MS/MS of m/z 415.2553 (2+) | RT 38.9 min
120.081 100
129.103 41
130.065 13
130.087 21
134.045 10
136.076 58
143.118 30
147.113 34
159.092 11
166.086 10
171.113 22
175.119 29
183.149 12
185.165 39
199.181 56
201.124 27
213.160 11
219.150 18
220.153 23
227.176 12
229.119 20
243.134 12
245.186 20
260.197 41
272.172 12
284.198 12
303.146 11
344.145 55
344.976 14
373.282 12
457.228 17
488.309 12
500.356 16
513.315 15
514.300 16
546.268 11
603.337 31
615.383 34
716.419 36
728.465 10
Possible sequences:
1. EVLDILK (confidence 40%)
2. DLLDIIK (confidence 40%)
Peak annotations for the leading candidate: 147.113 -> y1 | 260.197 -> y2 | 373.282 -> y3 | 488.309 -> y4 | 229.119 -> b2 | 457.228 -> b4 | 129.103 -> y1-H2O | 130.087 -> y1-NH3 | 201.124 -> a2

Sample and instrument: The sample was sourced from Mus musculus. The sample: material: kidney mitochondrial membranes; genotype: Ndufs4 knockout (-/-); health: Leigh syndrome model; time: age 4-5 weeks. Peptides were produced with trypsin as the protease. The spectra come from Q Exactive HF, and fragmentation was by HCD.